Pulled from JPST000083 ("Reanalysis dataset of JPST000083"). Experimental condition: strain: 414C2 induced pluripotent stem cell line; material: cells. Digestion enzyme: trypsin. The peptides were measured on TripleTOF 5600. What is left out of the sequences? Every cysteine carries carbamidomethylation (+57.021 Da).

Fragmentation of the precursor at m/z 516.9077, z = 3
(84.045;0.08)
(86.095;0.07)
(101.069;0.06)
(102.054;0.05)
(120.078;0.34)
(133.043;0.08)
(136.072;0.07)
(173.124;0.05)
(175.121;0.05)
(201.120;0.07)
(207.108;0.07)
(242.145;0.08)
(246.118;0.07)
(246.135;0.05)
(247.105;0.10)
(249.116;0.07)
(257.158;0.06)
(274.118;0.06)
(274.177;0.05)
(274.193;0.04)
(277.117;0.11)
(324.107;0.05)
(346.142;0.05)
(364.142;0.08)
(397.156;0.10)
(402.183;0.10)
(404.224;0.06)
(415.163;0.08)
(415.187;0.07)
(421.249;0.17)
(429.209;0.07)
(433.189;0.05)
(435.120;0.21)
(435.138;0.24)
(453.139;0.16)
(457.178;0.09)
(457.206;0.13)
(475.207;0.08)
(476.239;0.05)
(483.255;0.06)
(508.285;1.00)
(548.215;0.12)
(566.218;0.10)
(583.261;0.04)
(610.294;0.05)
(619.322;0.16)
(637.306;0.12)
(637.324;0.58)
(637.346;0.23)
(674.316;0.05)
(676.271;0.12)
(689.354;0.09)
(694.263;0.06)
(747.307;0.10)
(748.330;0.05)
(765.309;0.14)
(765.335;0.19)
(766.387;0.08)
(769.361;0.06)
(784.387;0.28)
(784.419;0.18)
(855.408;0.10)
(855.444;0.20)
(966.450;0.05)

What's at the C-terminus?
R (arginine).

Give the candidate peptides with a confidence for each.
EYCIQAFESFVR, 0.99

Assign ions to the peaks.
- immonium E-18, 84.05
- immonium L/I, 86.10
- immonium Q, 101.07
- a1, 102.05
- immonium F, 120.08
- immonium C(cam), 133.04
- immonium Y, 136.07
- y1, 175.12
- y4-17^2, 246.14
- y2-17, 257.16
- internal CI, 274.12
- y2, 274.19
- internal FE, 277.12
- y3-17, 404.22
- y3, 421.25
- b3-18, 435.14
- b3, 453.14
- y4, 508.29
- b4-18, 548.22
- b4, 566.22
- y5-18, 619.32
- y5, 637.32
- b5-18, 676.27
- b6-18, 747.31
- b6, 765.34
- y6-18, 766.39
- y6, 784.39
- y7, 855.44
- y8-17, 966.45